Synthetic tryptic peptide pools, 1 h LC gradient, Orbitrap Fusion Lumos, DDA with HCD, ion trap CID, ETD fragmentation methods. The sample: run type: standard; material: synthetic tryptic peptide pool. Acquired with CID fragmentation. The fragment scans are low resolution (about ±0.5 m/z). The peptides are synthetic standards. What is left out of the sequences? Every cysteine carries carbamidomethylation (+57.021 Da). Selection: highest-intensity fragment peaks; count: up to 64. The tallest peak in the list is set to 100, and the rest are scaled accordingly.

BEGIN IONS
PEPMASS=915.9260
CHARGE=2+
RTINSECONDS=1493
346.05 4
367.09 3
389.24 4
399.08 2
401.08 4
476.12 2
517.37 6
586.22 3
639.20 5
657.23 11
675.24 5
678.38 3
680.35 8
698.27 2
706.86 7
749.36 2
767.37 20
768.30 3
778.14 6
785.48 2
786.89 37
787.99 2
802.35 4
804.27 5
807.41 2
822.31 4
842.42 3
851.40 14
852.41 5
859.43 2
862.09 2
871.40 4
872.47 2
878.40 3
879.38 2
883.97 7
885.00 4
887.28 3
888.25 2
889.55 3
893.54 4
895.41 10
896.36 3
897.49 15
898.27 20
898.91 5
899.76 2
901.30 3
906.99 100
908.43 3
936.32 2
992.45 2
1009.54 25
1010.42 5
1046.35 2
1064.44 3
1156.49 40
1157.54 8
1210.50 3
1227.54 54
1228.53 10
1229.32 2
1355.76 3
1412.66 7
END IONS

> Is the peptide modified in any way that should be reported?
Negative.

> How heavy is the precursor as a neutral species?
1829.837 Da, obtained as 2 × (m/z − 1.00728).

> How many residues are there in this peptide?
15 amino acid residues.

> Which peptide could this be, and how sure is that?
EECGKAFNQSYQLTR
ID confidence: firm, 99%

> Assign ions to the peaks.
389.24: y3; 401.08: b3-H2O; 476.12: b4; 517.37: y4; 586.22: b5-H2O; 657.23: b6-H2O; 675.24: b6; 678.38: y11++; 680.35: y5; 706.86: y12++; 749.36: y6-H2O; 767.37: y6; 768.30: y6 isotope; 786.89: y13++; 804.27: b7-H2O; 822.31: b7; 851.40: y14++; 878.40: y7-NH3; 895.41: y7; 896.36: y7 isotope; 906.99: precursor-H2O++; 936.32: b8; 992.45: y8-NH3; 1009.54: y8; 1010.42: y8 isotope; 1046.35: b9-H2O; 1064.44: b9; 1156.49: y9; 1157.54: y9 isotope; 1210.50: y10-NH3; 1227.54: y10; 1228.53: y10 isotope; 1355.76: y11; 1412.66: y12

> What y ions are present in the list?
y3, y4, y5, y6, y7, y8, y9, y10, y11, y12, y13 and y14.

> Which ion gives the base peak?
The peak at m/z 906.99 belongs to precursor-H2O++, i.e. the whole peptide after loss of water.

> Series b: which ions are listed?
b4, b6, b7, b8 and b9.